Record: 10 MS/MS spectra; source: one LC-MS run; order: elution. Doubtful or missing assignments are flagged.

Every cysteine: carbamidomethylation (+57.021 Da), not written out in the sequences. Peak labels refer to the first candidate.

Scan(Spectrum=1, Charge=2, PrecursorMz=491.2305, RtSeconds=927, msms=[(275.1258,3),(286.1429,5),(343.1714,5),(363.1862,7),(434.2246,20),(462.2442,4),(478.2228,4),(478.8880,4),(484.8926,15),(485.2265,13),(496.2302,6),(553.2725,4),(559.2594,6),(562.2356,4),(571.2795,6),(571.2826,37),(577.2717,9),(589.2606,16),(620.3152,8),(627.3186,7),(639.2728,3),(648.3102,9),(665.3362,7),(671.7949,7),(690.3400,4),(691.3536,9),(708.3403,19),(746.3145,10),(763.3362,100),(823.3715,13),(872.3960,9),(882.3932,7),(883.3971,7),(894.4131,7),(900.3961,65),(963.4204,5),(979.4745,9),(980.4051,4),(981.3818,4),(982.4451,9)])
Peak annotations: y3 363.1862, y4 434.2246, y5 571.2826, y5^2 286.1429, y6 708.3403, y7 823.3715, y8 894.4131, y5-H2O 553.2725, y6-H2O 690.3400
Leading candidate: SADHHASEK 90%
Theoretical neutral mass: 980.4312 Da | Mass error: +15.5 ppm | Order taken from the database: S7-K9

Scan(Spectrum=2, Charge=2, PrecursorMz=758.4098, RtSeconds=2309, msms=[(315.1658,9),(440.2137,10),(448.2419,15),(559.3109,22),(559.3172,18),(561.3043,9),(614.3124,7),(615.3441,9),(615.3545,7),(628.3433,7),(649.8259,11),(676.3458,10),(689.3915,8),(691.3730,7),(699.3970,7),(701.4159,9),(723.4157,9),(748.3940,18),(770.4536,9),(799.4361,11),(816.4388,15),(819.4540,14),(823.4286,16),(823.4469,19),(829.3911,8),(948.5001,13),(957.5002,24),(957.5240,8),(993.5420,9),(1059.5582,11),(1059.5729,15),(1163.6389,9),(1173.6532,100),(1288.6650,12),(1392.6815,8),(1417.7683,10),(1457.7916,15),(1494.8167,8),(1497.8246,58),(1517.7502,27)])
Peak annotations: y5 559.3109, y7 819.4540, y8 948.5001, y10 1173.6532, b5 440.2137, b9 957.5002, y9-NH3 1059.5729, b13-H2O^2 676.3458, internal PKEFI 615.3441
Leading candidate: GGN[Deamidated]IPKEFIPSVEK 75%

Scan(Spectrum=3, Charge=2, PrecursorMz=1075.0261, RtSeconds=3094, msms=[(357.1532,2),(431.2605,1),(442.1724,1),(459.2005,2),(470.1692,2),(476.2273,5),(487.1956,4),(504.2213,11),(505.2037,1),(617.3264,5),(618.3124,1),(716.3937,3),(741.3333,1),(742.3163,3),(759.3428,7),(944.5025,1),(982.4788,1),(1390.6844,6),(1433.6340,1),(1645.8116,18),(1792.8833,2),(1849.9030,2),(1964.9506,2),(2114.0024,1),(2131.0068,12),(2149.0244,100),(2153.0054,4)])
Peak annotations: y4 431.2605, y6 617.3264, y7 716.3937, y9 944.5025, y13 1390.6844, y16 1645.8116, y17 1792.8833, y18 1849.9030, y19^2 982.4788, b4 357.1532, b5 504.2213, b8 759.3428, b14 1433.6340, b5-NH3 487.1956, b8-H2O 741.3333, b8-NH3 742.3163, a5 476.2273, parent 2149.0244
Leading candidate: NANGFPGTPFSDEVVGELNGK 90%
Theoretical neutral mass: 2148.0124 Da | Mass error: +11.8 ppm | Protein match: Uncharacterized protein (D1632_08645, A0A3M7LDV1) | Order taken from the database: N1-A2, P6-T8, P9-D12, E13-V14, G16-E17, L18-K21

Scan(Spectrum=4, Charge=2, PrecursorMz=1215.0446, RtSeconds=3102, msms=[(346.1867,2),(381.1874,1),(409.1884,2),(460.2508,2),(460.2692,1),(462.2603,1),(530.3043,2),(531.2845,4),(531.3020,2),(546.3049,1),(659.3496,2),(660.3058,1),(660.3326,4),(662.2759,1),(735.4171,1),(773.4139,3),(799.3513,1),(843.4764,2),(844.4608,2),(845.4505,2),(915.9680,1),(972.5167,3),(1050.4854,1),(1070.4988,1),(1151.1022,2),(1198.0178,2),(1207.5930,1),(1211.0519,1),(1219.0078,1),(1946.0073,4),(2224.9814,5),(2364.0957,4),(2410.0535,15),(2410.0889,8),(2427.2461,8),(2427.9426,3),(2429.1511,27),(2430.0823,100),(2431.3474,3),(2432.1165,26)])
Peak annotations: y4 460.2508, y5 531.2845, y6 660.3326, y7 773.4139, y8 844.4608, y9 972.5167, y20 2224.9814, b4 409.1884
Leading candidate: GFGFIEM[Oxidation]NDDEGQ[Deamidated]QAIEALN[Deamidated]GR 50% or GFGFIEM[Oxidation]N[Deamidated]DDEGQQAIEALN[Deamidated]GR 30%
The fragments leave the site open.
Protein match: RNA-binding protein (D1631_10345, A0A3M7TI25)

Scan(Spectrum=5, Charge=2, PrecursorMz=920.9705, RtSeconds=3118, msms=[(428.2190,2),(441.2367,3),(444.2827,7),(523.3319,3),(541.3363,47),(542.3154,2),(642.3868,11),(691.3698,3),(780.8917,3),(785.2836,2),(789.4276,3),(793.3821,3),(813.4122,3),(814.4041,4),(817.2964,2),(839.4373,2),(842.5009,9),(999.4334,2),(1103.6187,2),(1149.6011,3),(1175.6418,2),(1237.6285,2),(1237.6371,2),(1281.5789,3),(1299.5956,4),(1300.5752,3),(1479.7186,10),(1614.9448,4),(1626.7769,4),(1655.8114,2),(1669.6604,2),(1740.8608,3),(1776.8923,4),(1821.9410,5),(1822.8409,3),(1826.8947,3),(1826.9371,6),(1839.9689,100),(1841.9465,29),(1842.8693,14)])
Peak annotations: y4 444.2827, y5 541.3363, y6 642.3868, y8 842.5009, y10 1103.6187, y13 1479.7186, y14 1626.7769, b8 999.4334, b11 1300.5752, y5-H2O 523.3319
Leading candidate: TLFN[Deamidated]M[Oxidation]NNFSITPPLSK 45% or TLFNM[Oxidation]N[Deamidated]NFSITPPLSK 40%
The fragments leave the site open.

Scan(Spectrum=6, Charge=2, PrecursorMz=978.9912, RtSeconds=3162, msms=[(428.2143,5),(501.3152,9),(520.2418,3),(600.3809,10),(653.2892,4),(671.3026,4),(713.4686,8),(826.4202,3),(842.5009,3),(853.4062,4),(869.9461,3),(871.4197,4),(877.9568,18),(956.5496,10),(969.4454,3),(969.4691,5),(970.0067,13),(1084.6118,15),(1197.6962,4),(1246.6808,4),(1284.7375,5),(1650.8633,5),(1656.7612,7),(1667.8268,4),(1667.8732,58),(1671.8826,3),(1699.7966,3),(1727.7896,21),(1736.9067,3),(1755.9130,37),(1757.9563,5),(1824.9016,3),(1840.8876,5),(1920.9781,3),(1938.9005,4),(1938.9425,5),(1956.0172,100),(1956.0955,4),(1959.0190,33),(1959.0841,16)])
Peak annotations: y4 501.3152, y5 600.3809, y6 713.4686, y7 842.5009, y8 956.5496, y16 1755.9130, b7 671.3026, b9 871.4197, y15-H2O 1650.8633, y15-NH3^2 826.4202, y16-NH3^2 869.9461, b7-H2O 653.2892, b9-H2O 853.4062, parent-NH3^2 970.0067, parent 1956.0172
Leading candidate: SLSPDGNSIQ[Deamidated]NEIVNVIR as its M+1 isotope 80% or SLSPDGNSIQN[Deamidated]EIVNVIR as its M+1 isotope 10%
Protein match: Serine protease (D1632_04990, A0A3M7LCP5)

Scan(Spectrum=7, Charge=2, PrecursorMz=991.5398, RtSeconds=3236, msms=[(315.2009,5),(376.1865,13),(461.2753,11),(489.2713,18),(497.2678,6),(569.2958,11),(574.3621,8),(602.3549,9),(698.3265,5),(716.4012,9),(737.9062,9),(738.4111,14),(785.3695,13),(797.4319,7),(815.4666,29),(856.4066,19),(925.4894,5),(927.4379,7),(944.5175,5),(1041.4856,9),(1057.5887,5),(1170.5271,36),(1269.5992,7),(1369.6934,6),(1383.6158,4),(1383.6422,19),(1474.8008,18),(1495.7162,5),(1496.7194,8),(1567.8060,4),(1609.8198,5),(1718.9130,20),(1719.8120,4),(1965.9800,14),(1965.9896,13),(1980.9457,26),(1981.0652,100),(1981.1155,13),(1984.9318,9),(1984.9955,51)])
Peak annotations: none made
Leading candidate: not identified

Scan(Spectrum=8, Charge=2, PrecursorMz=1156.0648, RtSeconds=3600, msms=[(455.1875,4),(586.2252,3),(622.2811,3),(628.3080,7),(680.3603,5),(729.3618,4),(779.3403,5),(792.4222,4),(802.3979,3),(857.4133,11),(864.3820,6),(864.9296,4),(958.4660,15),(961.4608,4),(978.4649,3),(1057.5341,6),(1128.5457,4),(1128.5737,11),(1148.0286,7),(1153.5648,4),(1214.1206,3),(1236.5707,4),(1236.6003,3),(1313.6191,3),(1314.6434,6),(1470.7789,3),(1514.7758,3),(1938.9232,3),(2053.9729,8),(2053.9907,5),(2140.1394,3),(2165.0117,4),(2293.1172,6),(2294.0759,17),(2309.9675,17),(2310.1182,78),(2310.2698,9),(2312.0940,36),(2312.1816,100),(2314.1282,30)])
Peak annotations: y6 628.3080, y7 729.3618, y9 857.4133, y10 958.4660, y11 1057.5341, y12 1128.5737, y13 1314.6434, y15 1514.7758, b7-NH3 779.3403, b9-H2O 978.4649, b11-NH3 1236.5707, parent 2310.1182
Leading candidate: GSIFYNNSLWAVTGATGGGYFK as its M+1 isotope 65% or GSIFYNN[Deamidated]SLWAVTGATGGGYFK 15% or GSIFYN[Deamidated]NSLWAVTGATGGGYFK 10%

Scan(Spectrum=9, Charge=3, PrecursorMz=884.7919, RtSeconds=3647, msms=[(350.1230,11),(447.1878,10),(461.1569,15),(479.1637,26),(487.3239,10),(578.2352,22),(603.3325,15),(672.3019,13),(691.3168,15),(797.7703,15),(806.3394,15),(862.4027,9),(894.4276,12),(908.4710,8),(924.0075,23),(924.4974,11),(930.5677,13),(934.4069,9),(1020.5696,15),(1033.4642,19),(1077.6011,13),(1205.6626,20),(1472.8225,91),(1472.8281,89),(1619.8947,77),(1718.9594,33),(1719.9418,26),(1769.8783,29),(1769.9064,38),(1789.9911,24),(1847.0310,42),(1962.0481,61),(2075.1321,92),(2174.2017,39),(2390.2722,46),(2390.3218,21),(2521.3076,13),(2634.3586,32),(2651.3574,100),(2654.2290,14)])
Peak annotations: y5 487.3239, y10 1020.5696, y11 1077.6011, y12 1205.6626, y12^2 603.3325, y15 1472.8225, y16 1619.8947, y17 1718.9594, y18 1789.9911, y19 1847.0310, y19^2 924.0075, y20 1962.0481, y21 2075.1321, y22 2174.2017, y24 2390.2722, y25 2521.3076, b3 350.1230, b4 479.1637, b5 578.2352, b6 691.3168, b7 806.3394, b9 934.4069, b10 1033.4642, b4-H2O 461.1569, internal MSQ[Deamidated]V 447.1878
Leading candidate: MMSQ[Deamidated]VLDGAVFPGIQGGPLEHVIAGK 98%
Theoretical neutral mass: 2651.3451 Da | Mass error: +3.3 ppm | Protein match: Serine hydroxymethyltransferase (glyA, A0A3M7TFI4) | Order taken from the database: P12-I14, G17-H21, V22-K26

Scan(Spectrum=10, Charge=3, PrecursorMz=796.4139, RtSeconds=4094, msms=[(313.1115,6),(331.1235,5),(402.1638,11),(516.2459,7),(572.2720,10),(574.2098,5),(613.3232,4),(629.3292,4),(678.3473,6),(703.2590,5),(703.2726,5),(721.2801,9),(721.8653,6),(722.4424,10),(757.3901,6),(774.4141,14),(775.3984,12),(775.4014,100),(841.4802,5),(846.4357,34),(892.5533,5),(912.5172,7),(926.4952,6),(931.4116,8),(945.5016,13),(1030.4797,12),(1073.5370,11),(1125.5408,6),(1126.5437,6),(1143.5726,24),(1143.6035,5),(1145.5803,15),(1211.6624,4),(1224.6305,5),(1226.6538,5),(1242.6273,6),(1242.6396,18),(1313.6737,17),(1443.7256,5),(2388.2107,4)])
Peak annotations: y6 678.3473, y7 775.3984, y8 846.4357, y9 945.5016, y11 1145.5803, b3 331.1235, b4 402.1638, b6 574.2098, b7 721.2801, b9 931.4116, b10 1030.4797, b11 1143.5726, b12 1242.6396, b13 1313.6737, y12-H2O 1226.6538, b3-H2O 313.1115, b7-H2O 703.2726, b11-H2O 1125.5408, b11-NH3 1126.5437, b12-H2O 1224.6305, internal PPVYN[Deamidated] 572.2720
Leading candidate: N[Deamidated]TNAGDFPLVLVAEVAPPVYN[Deamidated]GK 75% or NTN[Deamidated]AGDFPLVLVAEVAPPVYN[Deamidated]GK 20%
The fragments leave the site open.
Protein match: LVIVD repeat-containing protein (D1631_05180, A0A3M7TDL7)

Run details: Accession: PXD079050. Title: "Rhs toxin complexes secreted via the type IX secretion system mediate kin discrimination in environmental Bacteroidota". The sample was obtained from Chryseobacterium nematophagum. The sample: material: culture supernatant (secreted proteins); time: overnight culture; extract: TCA precipitation. Digestion: trypsin. Acquired on timsTOF HT.